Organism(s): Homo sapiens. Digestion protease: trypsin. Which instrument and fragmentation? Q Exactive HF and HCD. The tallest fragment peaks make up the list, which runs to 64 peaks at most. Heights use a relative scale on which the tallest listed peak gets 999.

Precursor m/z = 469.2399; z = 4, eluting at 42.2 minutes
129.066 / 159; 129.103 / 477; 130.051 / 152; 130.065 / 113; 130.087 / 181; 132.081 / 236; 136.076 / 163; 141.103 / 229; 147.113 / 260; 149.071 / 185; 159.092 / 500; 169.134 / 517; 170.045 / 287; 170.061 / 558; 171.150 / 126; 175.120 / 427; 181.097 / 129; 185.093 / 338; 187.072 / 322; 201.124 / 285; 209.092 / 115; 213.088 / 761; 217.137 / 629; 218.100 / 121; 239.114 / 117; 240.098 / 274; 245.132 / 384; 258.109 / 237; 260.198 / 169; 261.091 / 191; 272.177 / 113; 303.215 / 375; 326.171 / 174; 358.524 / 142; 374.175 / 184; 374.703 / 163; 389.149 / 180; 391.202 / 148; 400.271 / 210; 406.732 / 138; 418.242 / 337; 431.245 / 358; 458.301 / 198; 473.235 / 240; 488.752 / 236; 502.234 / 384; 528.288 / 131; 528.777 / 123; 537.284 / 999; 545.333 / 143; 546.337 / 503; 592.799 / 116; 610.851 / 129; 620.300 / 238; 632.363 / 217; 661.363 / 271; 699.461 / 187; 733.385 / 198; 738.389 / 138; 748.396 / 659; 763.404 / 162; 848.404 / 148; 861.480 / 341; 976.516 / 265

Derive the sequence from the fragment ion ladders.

Precursor (4+) at m/z 469.2399: neutral mass 1872.930 Da.

y fragments, read from the C-terminus, starting with one water and one proton (19.018):
y1 147.113: +128.095 = K
y2 303.215: +156.102 = R
y3 418.242: +115.027 = D
y4 546.337: +128.095 = K
y5 661.363: +115.026 = D
y6 748.396: +87.033 = S
y7 861.480: +113.084 = L/I
y8 976.516: +115.036 = D
Step from the last y ion to MH+: 897.42 = a gap, left open

Reading from the N-terminal end, the b series starts at a proton (1.007):
b2 245.132: +244.125 = a mass that would fit F + P, or L/I + M
b3 374.175: +129.043 = E
b4 502.234: +128.059 = Q

Across the two ladders, b 502.234 to the complement of y 976.516: 396.20 = a gap, left open

From these steps alone: {244.125}EQ{396.20}DLSDKDRK. Any L could be I.

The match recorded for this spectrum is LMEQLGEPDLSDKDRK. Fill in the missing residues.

LM accounts for the 244.125 gap (calc. 244.125).
LGEP accounts for the 396.20 gap (calc. 396.201).
The peptide's calculated mass is 1872.925 Da.

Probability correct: 99%
Assignments: 147.113 (y1); 303.215 (y2); 418.242 (y3); 546.337 (y4); 661.363 (y5); 748.396 (y6); 374.703 (y6^2); 861.480 (y7); 431.245 (y7^2); 976.516 (y8); 488.752 (y8^2); 326.171 (y8^3); 537.284 (y9^2); 358.524 (y9^3); 245.132 (b2); 374.175 (b3); 502.234 (b4); 129.103 (y1-H2O); 130.087 (y1-NH3); 592.799 (y10-H2O^2); 217.137 (a2); 185.093 (int. PD-CO); 187.072 (int. GE); 201.124 (int. LS); 213.088 (int. PD); 240.098 (int. EQ-H2O); 258.109 (int. EQ); 261.091 (int. ME); 389.149 (int. MEQ)